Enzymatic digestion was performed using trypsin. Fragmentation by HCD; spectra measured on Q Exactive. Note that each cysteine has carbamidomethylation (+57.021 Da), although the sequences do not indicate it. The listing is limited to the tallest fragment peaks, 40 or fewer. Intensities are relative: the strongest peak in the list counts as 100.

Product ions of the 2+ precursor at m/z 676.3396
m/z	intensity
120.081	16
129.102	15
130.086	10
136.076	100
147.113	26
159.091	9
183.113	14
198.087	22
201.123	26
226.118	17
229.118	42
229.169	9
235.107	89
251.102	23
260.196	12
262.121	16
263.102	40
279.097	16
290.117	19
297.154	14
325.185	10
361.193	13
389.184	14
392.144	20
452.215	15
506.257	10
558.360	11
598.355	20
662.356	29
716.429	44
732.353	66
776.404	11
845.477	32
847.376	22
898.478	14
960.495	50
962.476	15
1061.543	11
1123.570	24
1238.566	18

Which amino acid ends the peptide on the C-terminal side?
Lysine [K].

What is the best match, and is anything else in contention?
LDYDEGTAQVLK - high, 99%

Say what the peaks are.
y1-H2O 129.10
y1-NH3 130.09
Y immonium 136.08
y1 147.11
a2 201.12
b2 229.12
internal DY-CO 251.10
y2 260.20
internal DY 279.10
y5 558.36
y7 716.43
y8 845.48
y9 960.50
y10 1123.57

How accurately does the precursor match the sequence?
Error in ppm: -1.5 (calculated m/z 676.3406).